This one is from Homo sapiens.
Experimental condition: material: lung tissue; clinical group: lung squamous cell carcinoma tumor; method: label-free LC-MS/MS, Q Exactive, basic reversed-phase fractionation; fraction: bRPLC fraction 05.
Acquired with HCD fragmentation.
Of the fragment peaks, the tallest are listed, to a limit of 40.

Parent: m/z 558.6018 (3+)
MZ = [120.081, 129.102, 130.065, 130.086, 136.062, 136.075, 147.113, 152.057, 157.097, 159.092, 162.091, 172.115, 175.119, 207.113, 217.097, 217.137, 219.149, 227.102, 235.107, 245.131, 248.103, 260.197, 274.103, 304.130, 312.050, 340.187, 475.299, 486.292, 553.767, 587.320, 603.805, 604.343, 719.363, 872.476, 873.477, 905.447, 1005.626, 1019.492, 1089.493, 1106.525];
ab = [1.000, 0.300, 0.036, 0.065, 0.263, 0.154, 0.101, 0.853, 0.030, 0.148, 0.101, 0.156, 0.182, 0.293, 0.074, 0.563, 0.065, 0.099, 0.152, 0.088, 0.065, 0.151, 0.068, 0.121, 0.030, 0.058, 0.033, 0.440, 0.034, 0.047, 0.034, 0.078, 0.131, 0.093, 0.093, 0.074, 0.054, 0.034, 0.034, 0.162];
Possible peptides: {"FSSFVSNWDEATKR": "99%"}
Mods: none | Monoisotopic mass: 1672.7845 Da | Error: -0.6 ppm | Matched intensity: 40% | Protein match: Ribosomal L1 domain-containing protein 1 (RSL1D1, O76021) | Residues: 264-277 | Order not shown by the fragments: F1-S2, S3-V5, A11-K13
Peaks accounted for:
120.081 → immonium F
159.092 → immonium W
175.119 → y1
207.113 → a2
217.097 → b2-H2O
235.107 → b2
304.130 → b3-H2O
475.299 → y4
553.767 → y9 2+
587.320 → y5-NH3
604.343 → y5
719.363 → y6
905.447 → y7
1019.492 → y8
1089.493 → y9-NH3
1106.525 → y9